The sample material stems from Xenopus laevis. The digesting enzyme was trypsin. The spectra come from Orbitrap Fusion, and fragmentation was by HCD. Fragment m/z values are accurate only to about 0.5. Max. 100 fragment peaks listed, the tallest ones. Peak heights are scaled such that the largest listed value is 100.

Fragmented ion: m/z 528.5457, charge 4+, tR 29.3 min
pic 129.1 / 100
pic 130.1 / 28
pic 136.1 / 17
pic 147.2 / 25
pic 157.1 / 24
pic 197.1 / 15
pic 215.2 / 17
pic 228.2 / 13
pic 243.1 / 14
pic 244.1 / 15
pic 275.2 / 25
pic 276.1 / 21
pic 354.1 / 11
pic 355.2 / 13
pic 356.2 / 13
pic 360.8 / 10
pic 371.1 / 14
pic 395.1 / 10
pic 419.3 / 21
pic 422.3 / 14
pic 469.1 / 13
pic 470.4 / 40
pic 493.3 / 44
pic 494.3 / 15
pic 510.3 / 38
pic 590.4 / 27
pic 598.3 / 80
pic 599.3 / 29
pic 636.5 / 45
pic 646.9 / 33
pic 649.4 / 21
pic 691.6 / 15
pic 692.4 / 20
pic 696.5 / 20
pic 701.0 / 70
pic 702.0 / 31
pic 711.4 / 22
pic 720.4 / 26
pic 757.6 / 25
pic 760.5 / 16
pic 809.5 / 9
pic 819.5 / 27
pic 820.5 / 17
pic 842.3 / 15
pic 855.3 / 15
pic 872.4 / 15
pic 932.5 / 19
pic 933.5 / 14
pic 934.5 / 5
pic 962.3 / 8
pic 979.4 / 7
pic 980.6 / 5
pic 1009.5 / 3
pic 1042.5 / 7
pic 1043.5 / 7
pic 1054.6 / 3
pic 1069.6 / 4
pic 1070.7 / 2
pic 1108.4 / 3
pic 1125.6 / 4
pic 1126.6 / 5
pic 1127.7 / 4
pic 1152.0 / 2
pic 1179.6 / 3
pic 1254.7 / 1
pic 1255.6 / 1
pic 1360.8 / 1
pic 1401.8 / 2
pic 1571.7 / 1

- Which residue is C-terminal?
  Lysine (K).

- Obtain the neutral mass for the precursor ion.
  Mass (neutral) 2110.154 Da, computed as (m/z − 1.00728) × 4.

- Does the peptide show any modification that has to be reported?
  No, none to report.

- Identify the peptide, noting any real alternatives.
  KVQGGGALEDSHLVAGVAFKK
Chance of being right: 0.99

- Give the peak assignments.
  129.1: y1-H2O
598.3: b7
701.0: y13++
636.5: y12++
493.3: y4
470.4: b5
510.3: b6-NH3
646.9: b13++
599.3: b7 M+1
819.5: y8
590.4: b12++
720.4: y7
757.6: y14++
147.2: y1
275.2: y2
711.4: b8
649.4: y6
696.5: b14++
692.4: y13-NH3++ or y13-H2O++
932.5: y9
820.5: y8 M+1
760.5: b16++
494.3: y4 M+1
422.3: y3
228.2: b2
469.1: b10-H2O++
360.8: y7++
1042.5: b11
1069.6: y10
1179.6: b12
1070.7: y10 M+1